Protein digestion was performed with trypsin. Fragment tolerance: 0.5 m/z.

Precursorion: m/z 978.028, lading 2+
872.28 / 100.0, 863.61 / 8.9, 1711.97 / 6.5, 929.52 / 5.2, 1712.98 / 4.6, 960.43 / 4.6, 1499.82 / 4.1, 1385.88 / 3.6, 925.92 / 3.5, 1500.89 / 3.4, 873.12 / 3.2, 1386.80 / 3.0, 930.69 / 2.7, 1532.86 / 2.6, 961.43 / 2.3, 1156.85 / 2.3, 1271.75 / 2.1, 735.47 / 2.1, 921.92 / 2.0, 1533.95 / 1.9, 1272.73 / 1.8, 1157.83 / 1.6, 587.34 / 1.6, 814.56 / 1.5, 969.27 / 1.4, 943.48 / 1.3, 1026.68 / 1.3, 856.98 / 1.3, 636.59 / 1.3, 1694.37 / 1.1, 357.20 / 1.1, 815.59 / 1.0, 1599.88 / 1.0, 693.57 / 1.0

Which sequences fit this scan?
IVPLFNDNIDTDQIIPK
Confidence: secure

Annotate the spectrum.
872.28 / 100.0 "y15^2", 863.61 / 8.9 "?", 1711.97 / 6.5 "b15", 929.52 / 5.2 "y8", 1712.98 / 4.6 "b15+i", 960.43 / 4.6 "?", 1499.82 / 4.1 "?", 1385.88 / 3.6 "y12", 925.92 / 3.5 "?", 1500.89 / 3.4 "?", 873.12 / 3.2 "?", 1386.80 / 3.0 "y12+i", 930.69 / 2.7 "y8+i", 1532.86 / 2.6 "y13", 961.43 / 2.3 "?", 1156.85 / 2.3 "y10", 1271.75 / 2.1 "y11", 735.47 / 2.1 "?", 921.92 / 2.0 "?", 1533.95 / 1.9 "y13+i", 1272.73 / 1.8 "y11+i", 1157.83 / 1.6 "y10+i", 587.34 / 1.6 "?", 814.56 / 1.5 "y7", 969.27 / 1.4 "?", 943.48 / 1.3 "?", 1026.68 / 1.3 "b9", 856.98 / 1.3 "?", 636.59 / 1.3 "?", 1694.37 / 1.1 "?", 357.20 / 1.1 "?", 815.59 / 1.0 "?", 1599.88 / 1.0 "?", 693.57 / 1.0 "?"

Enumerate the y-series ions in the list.
y7, y8, y10, y11, y12, y13 and y15.